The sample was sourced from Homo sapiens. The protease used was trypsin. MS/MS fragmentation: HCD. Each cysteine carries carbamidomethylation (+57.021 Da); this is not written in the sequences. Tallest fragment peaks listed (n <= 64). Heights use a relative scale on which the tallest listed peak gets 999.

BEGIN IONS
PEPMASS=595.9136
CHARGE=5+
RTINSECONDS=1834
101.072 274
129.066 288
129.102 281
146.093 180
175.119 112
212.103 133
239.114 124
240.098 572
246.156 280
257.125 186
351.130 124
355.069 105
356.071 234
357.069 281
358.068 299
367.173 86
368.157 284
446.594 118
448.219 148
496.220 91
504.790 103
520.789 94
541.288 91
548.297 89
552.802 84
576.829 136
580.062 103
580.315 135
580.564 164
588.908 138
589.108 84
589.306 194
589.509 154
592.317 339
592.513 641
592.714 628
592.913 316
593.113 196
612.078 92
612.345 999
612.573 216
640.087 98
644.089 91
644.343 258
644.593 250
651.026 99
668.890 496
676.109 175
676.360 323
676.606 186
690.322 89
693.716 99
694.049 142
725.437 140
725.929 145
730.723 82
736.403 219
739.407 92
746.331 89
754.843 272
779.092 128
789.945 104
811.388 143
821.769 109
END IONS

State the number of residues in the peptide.
25 residues.

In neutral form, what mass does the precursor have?
That works out to 2974.532 Da: (m/z − 1.00728) × 5.

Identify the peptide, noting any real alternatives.
- QQQQQQQQRSEELLAERKPGPLEAR | secure, 99%

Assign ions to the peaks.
{"a1": 101.072, "y1": 175.119, "b2-H2O": 239.114, "b2-NH3": 240.098, "y2": 246.156, "b2": 257.125, "b3-H2O": 367.173, "b3-NH3": 368.157, "b4-NH3": 496.220, "QQQR internal": 541.288, "y10++": 576.829, "parent-H2O^5": 592.317, "parent-NH3^5": 592.513, "parent-NH3^5 M+1": 592.714, "parent-NH3^5 M+2": 592.913, "parent-NH3^5 M+3": 593.113, "y11++": 612.345, "y17+++": 651.026, "y12++": 668.890, "b11-H2O++": 690.322, "y18+++": 693.716, "y18+++ M+1": 694.049, "y13++": 725.437, "y19+++": 736.403, "y7": 739.407, "b12-H2O++": 754.843, "y20+++": 779.092, "y14++": 789.945, "b13-H2O++": 811.388, "y21+++": 821.769}

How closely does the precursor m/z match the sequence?
Calculation gives m/z 595.9139, hence an error of -0.6 ppm.

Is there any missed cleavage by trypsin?
n = 2; after R9 and R17.